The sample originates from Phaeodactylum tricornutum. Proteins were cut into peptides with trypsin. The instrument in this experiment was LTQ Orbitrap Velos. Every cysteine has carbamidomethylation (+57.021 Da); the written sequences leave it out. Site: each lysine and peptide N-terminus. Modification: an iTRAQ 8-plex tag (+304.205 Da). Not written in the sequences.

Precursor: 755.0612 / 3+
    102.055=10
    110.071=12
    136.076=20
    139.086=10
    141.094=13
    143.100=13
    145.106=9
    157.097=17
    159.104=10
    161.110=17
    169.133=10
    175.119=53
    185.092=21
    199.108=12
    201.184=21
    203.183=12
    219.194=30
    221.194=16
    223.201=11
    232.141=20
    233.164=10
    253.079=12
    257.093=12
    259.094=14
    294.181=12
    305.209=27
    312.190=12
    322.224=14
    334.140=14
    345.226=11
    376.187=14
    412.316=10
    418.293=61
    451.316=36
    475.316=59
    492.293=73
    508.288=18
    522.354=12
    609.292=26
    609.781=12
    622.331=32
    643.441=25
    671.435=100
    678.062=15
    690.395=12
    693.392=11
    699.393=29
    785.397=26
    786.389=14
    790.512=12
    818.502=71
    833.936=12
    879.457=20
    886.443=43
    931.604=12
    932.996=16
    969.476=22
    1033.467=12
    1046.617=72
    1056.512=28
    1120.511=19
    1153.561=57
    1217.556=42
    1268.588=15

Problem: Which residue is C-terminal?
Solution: R (arginine).

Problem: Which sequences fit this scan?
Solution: LGPVFLDPSM[Oxidation]TYNYLGR
Probability: 99%
Not ruled out: none

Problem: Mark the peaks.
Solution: 671.435 [b4] | 1046.617 [b7] | 818.502 [b5] | 418.293 [b1] | 475.316 [b2] | 1153.561 [y10-64] | 175.119 [y1] | 886.443 [y7] | 1217.556 [y10] | 622.331 [y5] | 1056.512 [y9-64] | 609.292 [y10^2] | 785.397 [y6] | 643.441 [a4] | 969.476 [y8-64] | 185.092 [PS internal] | 232.141 [y2] | 136.076 [imm. Y] | 1120.511 [y9] | 508.288 [y4] | 157.097 [PS-28 internal] | 1268.588 [y11-64] | 376.187 [FLD internal] | 790.512 [a5] | 931.604 [b6] | 1033.467 [y8] | 345.226 [y3]